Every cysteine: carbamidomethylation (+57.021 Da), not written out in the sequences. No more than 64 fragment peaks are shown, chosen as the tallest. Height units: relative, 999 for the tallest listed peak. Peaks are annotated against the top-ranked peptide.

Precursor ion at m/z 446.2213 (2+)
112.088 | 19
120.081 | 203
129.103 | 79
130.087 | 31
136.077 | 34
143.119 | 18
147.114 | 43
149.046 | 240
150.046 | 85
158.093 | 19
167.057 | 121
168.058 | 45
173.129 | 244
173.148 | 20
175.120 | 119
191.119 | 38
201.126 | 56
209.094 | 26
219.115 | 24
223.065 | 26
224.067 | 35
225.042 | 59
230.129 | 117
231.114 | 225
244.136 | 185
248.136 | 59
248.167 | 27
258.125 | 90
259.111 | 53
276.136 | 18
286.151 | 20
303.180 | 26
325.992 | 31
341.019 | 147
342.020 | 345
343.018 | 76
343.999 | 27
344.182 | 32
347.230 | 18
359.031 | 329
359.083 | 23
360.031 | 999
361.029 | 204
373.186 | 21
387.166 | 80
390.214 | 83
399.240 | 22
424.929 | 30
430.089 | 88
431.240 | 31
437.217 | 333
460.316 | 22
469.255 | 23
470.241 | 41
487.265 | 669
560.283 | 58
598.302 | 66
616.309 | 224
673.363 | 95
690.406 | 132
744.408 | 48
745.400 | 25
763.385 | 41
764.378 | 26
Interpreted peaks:
175.120,y1+
303.180,y2+
390.214,y3+
487.265,y4+
244.136,y4++
616.309,y5+
763.385,y6+
276.136,b2+
158.093,y1-NH3+
286.151,y2-NH3+
373.186,y3-NH3+
469.255,y4-H2O+
470.241,y4-NH3+
598.302,y5-H2O+
258.125,b2-H2O+
259.111,b2-NH3+
387.166,b3-H2O+
437.217,prec-H2O++
112.088,imm R-NH3
120.081,imm F
ID: QFEPSQR (99%)
Modified residues: none
Formula: C38H58N12O13
Mass error: +3.8 ppm
Explained intensity: 34%
Cleavages seen: 6 of 6
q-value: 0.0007
From protein: ATP-dependent RNA helicase A (DHX9, Q08211)
Position in protein: 317-323
Protein's organism: Homo sapiens
Measured neutral mass: 890.428 Da
Cleavage: one end was not made by the enzyme
Residues the ladder does not order: none

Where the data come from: The biological material was derived from Homo sapiens. The sample: material: RNA pull-down eluate; treatment: bait: biotinylated sense HILPS RNA. Proteolysis: trypsin. Which instrument and fragmentation? Q Exactive and HCD.